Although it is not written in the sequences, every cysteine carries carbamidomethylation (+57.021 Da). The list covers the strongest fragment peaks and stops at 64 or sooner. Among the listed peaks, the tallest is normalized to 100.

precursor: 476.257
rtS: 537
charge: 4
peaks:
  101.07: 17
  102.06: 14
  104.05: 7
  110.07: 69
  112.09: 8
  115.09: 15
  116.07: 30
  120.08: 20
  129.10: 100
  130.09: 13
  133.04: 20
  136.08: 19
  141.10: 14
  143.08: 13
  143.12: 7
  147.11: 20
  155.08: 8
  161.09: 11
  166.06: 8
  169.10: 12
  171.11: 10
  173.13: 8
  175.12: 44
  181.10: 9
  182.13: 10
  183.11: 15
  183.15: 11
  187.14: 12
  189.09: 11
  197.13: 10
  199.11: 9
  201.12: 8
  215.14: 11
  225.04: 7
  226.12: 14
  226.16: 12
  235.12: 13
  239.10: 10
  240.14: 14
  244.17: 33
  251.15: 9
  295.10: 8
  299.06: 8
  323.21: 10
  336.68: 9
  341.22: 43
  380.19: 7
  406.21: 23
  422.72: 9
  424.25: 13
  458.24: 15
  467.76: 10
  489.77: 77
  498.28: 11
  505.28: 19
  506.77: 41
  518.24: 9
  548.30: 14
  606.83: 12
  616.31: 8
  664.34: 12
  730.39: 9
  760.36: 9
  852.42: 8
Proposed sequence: QVLPHDSLPANSQPSRR
Est. probability: 0.90
Runners-up: RPAPARPTMPPPQVSGSR [0.05]
Another sequence also explains some of the peaks.
Chemical formula: C80H132N28O26
Calculated mass: 1900.9868 Da
Share of listed intensity explained: 29%
Bond coverage: 7 of 16
Protein: Histone acetyltransferase KAT6A (KAT6A, Q92794)
Protein positions: 849-865
Species: Homo sapiens
Residues whose order the peaks leave open: Q1-L3, P4-H5, S7-L8, N11-R16
Fragment matches for the first candidate: 101.07: a1 | 110.07: H immonium | 112.09: R-NH3 immonium | 175.12: y1 | 323.21: b3-H2O | 336.68: b6-H2O++ | 341.22: b3 | 380.19: b7-H2O++ | 422.72: y7++ | 458.24: y8++ | 498.28: y4-NH3 | 506.77: y9++ | 606.83: y11++ | 664.34: y12++ | 760.36: b7-NH3

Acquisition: Taxonomy: Homo sapiens. Sample conditions: material: peripheral blood mononuclear cells; treatment: untreated control; extract: nuclear proteins; method: Q Exactive LC-MS/MS. Digest: trypsin. Method used for fragmentation: HCD.